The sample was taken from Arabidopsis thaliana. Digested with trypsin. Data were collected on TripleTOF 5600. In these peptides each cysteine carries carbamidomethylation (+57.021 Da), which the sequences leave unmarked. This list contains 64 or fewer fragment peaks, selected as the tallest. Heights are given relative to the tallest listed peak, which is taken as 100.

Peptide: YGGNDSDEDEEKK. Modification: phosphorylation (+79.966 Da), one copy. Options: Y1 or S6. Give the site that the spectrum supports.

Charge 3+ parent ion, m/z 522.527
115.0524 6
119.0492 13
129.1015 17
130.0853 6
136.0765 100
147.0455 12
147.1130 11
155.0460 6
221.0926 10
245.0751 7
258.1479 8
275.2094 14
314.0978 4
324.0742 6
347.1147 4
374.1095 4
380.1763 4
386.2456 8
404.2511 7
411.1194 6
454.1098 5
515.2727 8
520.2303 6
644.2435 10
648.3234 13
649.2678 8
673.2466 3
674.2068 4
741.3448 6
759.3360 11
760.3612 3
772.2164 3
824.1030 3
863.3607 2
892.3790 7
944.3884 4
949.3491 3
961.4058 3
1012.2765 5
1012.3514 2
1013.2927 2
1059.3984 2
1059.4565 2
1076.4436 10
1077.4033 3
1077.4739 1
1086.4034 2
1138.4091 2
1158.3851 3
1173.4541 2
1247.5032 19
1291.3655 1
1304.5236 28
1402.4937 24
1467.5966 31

The site is S6, and the peptide is written YGGNDS[+79.9663]DEDEEKK. Supporting ion data: b2 at 221.0926, y11^2 at 673.2466 and y12 at 1402.4937. Fit: S6, not Y1.

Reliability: 0.99
Labelled peaks:
m/z 136.0765: Imm-Y
m/z 1304.5236: y12-98
m/z 1402.4937: y12
m/z 1247.5032: y11-98
m/z 129.1015: y1-18
m/z 275.2094: y2
m/z 648.3234: y5
m/z 147.1130: y1
m/z 1076.4436: y9-98
m/z 221.0926: b2
m/z 258.1479: y4-18^2
m/z 386.2456: y3-18
m/z 515.2727: y4-18
m/z 404.2511: y3
m/z 892.3790: y7
m/z 245.0751: internal DE
m/z 130.0853: y1-17
m/z 380.1763: y6-18^2
m/z 673.2466: y11^2
m/z 961.4058: y8-98
m/z 1059.3984: y8
m/z 1291.3655: b11